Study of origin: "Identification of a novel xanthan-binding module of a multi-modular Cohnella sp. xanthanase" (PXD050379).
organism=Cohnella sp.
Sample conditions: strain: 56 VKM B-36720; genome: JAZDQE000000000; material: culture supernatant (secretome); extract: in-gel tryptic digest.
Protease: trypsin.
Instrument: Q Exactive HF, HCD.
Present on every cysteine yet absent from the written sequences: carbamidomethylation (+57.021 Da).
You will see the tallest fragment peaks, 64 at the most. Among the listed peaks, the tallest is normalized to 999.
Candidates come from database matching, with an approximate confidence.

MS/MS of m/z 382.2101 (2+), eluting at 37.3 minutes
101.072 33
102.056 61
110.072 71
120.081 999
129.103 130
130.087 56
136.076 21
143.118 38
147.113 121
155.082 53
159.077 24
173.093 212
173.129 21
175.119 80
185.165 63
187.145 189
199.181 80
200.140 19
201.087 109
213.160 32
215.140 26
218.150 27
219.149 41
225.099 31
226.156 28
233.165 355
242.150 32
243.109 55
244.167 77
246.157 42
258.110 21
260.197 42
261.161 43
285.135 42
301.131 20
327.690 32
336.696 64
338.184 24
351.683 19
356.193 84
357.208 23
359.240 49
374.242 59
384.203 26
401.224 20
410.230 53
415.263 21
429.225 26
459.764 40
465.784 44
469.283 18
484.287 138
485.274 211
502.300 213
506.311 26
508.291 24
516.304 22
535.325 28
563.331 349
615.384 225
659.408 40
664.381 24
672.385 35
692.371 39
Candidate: AEGFLAR - 0.95
Monoisotopic mass: 762.4024 Da; Intensity explained: 38%; Cleavages seen: 6 of 6
Assigned peaks: 175.12 [y1 +R], 246.16 [y2 +A], 359.24 [y3 +L], 506.31 [y4 +F], 563.33 [y5 +G], 692.37 [y6 +E], 201.09 [b2 +AE], 258.11 [b3 +G], 173.09 [a2], 102.06 [Imm-E], 120.08 [Imm-F]